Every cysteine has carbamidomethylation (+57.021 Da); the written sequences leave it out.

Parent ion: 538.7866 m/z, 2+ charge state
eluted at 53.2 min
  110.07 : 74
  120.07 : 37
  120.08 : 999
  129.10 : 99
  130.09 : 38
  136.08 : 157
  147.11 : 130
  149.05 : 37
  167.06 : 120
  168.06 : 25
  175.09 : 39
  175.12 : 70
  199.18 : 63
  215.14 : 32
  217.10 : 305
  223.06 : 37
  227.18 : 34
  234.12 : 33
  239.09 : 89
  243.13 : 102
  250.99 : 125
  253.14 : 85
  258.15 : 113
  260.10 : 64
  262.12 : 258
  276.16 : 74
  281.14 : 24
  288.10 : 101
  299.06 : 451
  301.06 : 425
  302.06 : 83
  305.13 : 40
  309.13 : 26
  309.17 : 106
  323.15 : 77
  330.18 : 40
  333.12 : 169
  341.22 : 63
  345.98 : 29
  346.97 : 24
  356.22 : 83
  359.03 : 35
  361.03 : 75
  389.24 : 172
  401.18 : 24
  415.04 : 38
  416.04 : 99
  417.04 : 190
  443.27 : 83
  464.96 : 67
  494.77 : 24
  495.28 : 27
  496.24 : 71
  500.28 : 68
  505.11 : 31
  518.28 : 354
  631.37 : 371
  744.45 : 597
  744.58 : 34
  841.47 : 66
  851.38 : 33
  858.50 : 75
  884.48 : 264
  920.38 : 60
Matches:
- M[Oxidation]ANIIEIEK (confidence 99%)
Modified residues: oxidation on M1; Formula: C46H81N11O16S; Mass error: +0.3 ppm; Bonds covered: 7 of 8; Order not fixed by the main ion series: M1-A2
Peak labels: 147.11 = y1 +K; 276.16 = y2 +E; 389.24 = y3 +I; 518.28 = y4 +E; 631.37 = y5 +I; 744.45 = y6 +I; 858.50 = y7 +N; 333.12 = b3 +M[Oxidation]AN; 129.10 = y1-H2O; 130.09 = y1-NH3; 258.15 = y2-H2O; 500.28 = y4-H2O; 841.47 = y7-NH3; 305.13 = a3; 341.22 = internal NII; 356.22 = internal IIE

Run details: The biological material was derived from Homo sapiens. Spectra were acquired by HCD fragmentation.